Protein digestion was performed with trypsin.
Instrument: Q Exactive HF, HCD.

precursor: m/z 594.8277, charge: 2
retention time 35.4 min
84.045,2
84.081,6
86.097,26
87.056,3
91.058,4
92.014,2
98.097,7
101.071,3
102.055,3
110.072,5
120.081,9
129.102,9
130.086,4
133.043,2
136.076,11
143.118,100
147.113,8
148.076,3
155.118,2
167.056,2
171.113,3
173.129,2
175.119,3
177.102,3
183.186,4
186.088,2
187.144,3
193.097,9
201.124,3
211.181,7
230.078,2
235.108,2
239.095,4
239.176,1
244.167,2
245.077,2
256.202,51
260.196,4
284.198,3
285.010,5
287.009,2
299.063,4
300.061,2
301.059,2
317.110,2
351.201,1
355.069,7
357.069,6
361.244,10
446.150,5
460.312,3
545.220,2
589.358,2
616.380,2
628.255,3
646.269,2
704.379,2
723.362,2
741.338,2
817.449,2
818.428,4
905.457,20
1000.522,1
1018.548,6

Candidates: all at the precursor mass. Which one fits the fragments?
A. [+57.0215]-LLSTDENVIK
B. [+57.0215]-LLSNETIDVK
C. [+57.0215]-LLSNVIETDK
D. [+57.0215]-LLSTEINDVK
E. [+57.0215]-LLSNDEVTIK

Option E.

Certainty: fairly high, 90%
Ions assigned:
147.11: y(1)
260.20: y(2)
361.24: y(3)
460.31: y(4)
589.36: y(5)
704.38: y(6)
818.43: y(7)
905.46: y(8)
1018.55: y(9)
171.11: b(1)
284.20: b(2)
129.10: y(1)-H2O
130.09: y(1)-NH3
1000.52: y(9)-H2O
143.12: a(1)
256.20: a(2)
173.13: LS-CO internal
201.12: LS internal
230.08: ND internal
245.08: DE internal
317.11: SND internal
446.15: SNDE internal
84.05: Imm-E-H2O
84.08: Imm-K-NH3
86.10: Imm-L/I
87.06: Imm-N
102.06: Imm-E